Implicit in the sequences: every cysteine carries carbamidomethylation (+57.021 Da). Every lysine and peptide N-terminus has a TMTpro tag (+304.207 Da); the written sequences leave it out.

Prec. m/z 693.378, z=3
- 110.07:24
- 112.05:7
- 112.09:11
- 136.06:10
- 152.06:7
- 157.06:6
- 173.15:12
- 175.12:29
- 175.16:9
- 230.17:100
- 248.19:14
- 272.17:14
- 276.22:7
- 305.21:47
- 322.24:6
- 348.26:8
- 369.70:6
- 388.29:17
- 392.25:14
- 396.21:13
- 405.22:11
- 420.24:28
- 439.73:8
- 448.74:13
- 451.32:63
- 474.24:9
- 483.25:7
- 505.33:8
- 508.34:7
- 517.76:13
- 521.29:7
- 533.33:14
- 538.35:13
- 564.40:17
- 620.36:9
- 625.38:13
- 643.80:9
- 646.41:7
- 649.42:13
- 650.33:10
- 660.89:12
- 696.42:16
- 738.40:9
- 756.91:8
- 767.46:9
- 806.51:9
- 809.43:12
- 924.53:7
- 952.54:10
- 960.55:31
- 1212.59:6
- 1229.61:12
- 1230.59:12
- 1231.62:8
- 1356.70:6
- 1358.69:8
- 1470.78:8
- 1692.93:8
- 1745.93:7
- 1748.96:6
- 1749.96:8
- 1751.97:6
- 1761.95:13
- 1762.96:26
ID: TSTGSASSSAAVAASSK (confident)
Chemical formula: C73[13C]14H150N20[15N]4O33; Theoretical neutral mass: 2077.1148 Da; Intensity explained: 20%; Protein's organism: Homo sapiens; Order not shown by the fragments: T1-S5, S7-V12
Assigned peaks:
305.21: intact tag
451.32: y1
538.35: y2
625.38: y3
696.42: y4
738.40: b5
767.46: y5
809.43: b6

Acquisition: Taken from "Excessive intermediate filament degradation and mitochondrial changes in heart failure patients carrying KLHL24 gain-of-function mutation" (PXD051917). Species sampled: Homo sapiens. Peptides were generated by digestion with trypsin. Note that the data were acquired on Orbitrap Exploris 480 with HCD fragmentation.